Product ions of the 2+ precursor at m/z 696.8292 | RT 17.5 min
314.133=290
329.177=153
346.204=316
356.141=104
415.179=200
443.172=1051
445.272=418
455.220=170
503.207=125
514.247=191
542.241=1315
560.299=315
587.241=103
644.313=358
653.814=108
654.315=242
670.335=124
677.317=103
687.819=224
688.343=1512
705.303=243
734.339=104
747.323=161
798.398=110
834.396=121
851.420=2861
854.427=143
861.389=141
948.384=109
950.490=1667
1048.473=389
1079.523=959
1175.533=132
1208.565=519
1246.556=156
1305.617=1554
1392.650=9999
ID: SPEEVYQDVQAK, 0.99
Molecular formula: C60H93N15O23; Monoisotopic mass: 1391.6569 Da; Error: -9.3 ppm; Share of listed intensity explained: 93%; Bond coverage: 11 of 11; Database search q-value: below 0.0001; Protein: Uridylate kinase (PDIGIT_LOCUS14908, A0A9W4URJ4); Protein positions: 195-206; Protein's organism: Periconia digitata; Precursor neutral mass: 1391.644 Da
Peak assignments:
prec: 1392.65
y7: 851.42
y8: 950.49
y11: 1305.62
y6: 688.34
b5: 542.24
b4: 443.17
y9: 1079.52
y10: 1208.57
y4: 445.27
y11-H2O++: 644.31
y3: 346.20
y5: 560.30
b3: 314.13
b6: 705.30
prec-H2O++: 687.82
a4: 415.18
a5: 514.25
b11: 1246.56
y3-NH3: 329.18
b10: 1175.53
y6-H2O: 670.34
y7-NH3: 834.40
b8: 948.38
int PEE: 356.14

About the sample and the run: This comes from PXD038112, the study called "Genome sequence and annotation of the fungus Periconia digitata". The sample was obtained from Periconia digitata. Sample details: strain: Y3 (CNCM I-4278); material: mycelium. Digestion was done with trypsin. Which instrument? timsTOF Pro.